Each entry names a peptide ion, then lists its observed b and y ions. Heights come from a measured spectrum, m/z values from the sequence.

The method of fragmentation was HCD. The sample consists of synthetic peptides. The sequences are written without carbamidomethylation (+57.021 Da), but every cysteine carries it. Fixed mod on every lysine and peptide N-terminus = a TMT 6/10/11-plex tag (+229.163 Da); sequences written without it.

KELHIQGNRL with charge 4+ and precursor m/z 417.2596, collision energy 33
{132.102, 1.0%} y1
{294.167, 2.0%} y5^2
{294.218, 2.0%} b1^2
{322.876, 9.0%} b4^3
{350.709, 2.0%} y6^2
{358.739, 38.0%} b2^2
{402.246, 1.0%} y3
{403.257, 4.0%} b6^3
{415.281, 66.0%} b3^2
{419.238, 5.0%} y7^2
{459.267, 34.0%} y4
{460.278, 7.0%} b8^3
{475.780, 2.0%} y8^2
{483.810, 100.0%} b4^2
{540.352, 5.0%} b5^2
{587.326, 48.0%} y5
{700.410, 11.0%} y6
{716.471, 2.0%} b2
{829.555, 4.0%} b3

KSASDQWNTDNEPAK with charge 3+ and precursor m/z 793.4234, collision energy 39
{272.686, 7.0%} y3^2
{294.218, 2.0%} b1^2
{337.734, 2.0%} b2^2
{373.252, 3.0%} b3^2
{376.276, 32.0%} y1
{416.768, 3.0%} b4^2
{447.313, 17.0%} y2
{474.282, 100.0%} b5^2
{538.311, 43.0%} b6^2
{544.366, 89.0%} y3
{587.428, 7.0%} b1
{631.351, 12.0%} b7^2
{673.408, 9.0%} y4
{688.372, 20.0%} b8^2
{738.896, 4.0%} b9^2
{745.497, 3.0%} b3
{787.451, 14.0%} y5
{796.409, 12.0%} b10^2
{832.529, 2.0%} b4
{853.431, 5.0%} b11^2
{902.478, 7.0%} y6
{917.952, 2.0%} b12^2
{947.556, 17.0%} b5
{1003.526, 5.0%} y7
{1075.615, 9.0%} b6
{1117.569, 4.0%} y8
{1261.694, 1.0%} b7
{1375.737, 2.0%} b8

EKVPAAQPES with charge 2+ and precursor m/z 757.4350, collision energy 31
{235.092, 2.0%} y2
{332.145, 42.0%} y3
{359.213, 2.0%} b1
{460.204, 1.0%} y4
{492.318, 9.0%} b5^2
{527.837, 17.0%} b6^2
{591.866, 100.0%} b7^2
{640.392, 2.0%} b8^2
{699.331, 4.0%} y7
{704.914, 25.0%} b9^2
{716.471, 5.0%} b2
{815.539, 14.0%} b3
{983.629, 4.0%} b5
{1054.666, 9.0%} b6
{1182.725, 27.0%} b7

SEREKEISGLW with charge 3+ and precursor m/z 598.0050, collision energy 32
{205.097, 47.5%} y1
{301.677, 5.1%} b3^2
{318.181, 8.1%} y2
{366.198, 5.1%} b4^2
{446.245, 7.1%} b2
{462.235, 2.0%} y4
{544.827, 2.0%} b5^2
{595.835, 2.0%} y8^2
{609.348, 19.2%} b6^2
{665.890, 9.1%} b7^2
{673.885, 13.1%} y9^2
{709.406, 14.1%} b8^2
{731.389, 4.0%} b4
{737.917, 100.0%} b9^2
{738.406, 60.6%} y10^2
{794.459, 81.8%} b10^2
{1190.662, 3.0%} y8
{1474.827, 2.0%} b9

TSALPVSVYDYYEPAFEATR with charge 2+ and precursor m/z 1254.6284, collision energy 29
{175.119, 4.0%} y1
{276.167, 1.0%} y2
{331.218, 11.0%} b1
{347.204, 8.0%} y3
{418.250, 10.0%} b2
{476.246, 3.0%} y4
{489.287, 45.0%} b3
{602.371, 100.0%} b4
{623.315, 3.0%} y5
{699.424, 4.0%} b5
{791.405, 33.0%} y7
{798.492, 16.0%} b6
{885.524, 8.0%} b7
{920.447, 6.0%} y8
{953.947, 1.0%} y16^2
{984.593, 10.0%} b8
{1083.510, 7.0%} y9
{1147.656, 5.0%} b9
{1246.574, 47.0%} y10
{1262.683, 24.0%} b10
{1361.601, 8.0%} y11
{1425.746, 4.0%} b11
{1524.664, 15.0%} y12
{1588.810, 3.0%} b12
{1623.733, 4.0%} y13
{1710.765, 11.0%} y14
{1717.852, 11.0%} b13
{1809.833, 2.0%} y15
{1885.942, 1.0%} b15
{1906.886, 39.0%} y16

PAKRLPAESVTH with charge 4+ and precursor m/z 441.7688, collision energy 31
{156.077, 100.0%} y1
{257.124, 11.8%} y2
{304.545, 5.3%} b4^3
{356.193, 1.3%} y3
{370.682, 2.6%} y7^2
{378.263, 3.9%} b3^2
{441.283, 15.8%} b8^3
{443.225, 2.6%} y4
{470.294, 26.3%} b9^3
{503.317, 34.2%} b10^3
{536.999, 72.4%} b11^3
{572.267, 2.6%} y5
{643.305, 1.3%} y6
{661.421, 3.9%} b8^2
{704.937, 23.7%} b9^2
{740.357, 1.3%} y7
{754.472, 9.2%} b10^2

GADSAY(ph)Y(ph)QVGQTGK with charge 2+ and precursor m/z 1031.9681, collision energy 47
{287.192, 32.0%} b1
{358.229, 23.0%} b2
{376.276, 17.0%} y1
{433.297, 30.0%} y2
{473.256, 100.0%} b3
{534.345, 20.0%} y3
{560.288, 39.0%} b4
{631.325, 30.0%} b5
{719.425, 17.0%} y5
{818.493, 6.0%} y6
{874.355, 12.0%} b6
{946.552, 3.0%} y7

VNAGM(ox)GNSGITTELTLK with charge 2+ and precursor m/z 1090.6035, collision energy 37
{329.239, 56.0%} b1
{376.276, 100.0%} y1
{443.282, 51.0%} b2
{489.360, 48.0%} y2
{514.319, 36.0%} b3
{571.340, 29.0%} b4
{590.407, 52.0%} y3
{703.492, 39.0%} y4
{718.376, 8.0%} b5
{775.397, 2.0%} b6
{832.534, 21.0%} y5
{889.440, 3.0%} b7
{933.582, 24.0%} y6
{976.472, 3.0%} b8
{1033.493, 5.0%} b9
{1034.630, 32.0%} y7
{1146.578, 5.0%} b10
{1147.714, 3.0%} y8
{1204.735, 12.0%} y9
{1291.767, 7.0%} y10
{1405.810, 4.0%} y11
{1462.831, 7.0%} y12

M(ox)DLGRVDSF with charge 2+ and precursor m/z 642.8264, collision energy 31
{166.086, 13.9%} y1
{253.118, 15.2%} y2
{368.145, 3.8%} y3
{377.206, 5.1%} b1
{409.723, 16.5%} b5^2
{492.233, 38.0%} b2
{516.771, 100.0%} b7^2
{560.287, 15.2%} b8^2
{605.317, 15.2%} b3
{623.315, 3.8%} y5
{662.338, 5.1%} b4
{680.336, 11.4%} y6
{793.420, 94.9%} y7
{908.447, 24.0%} y8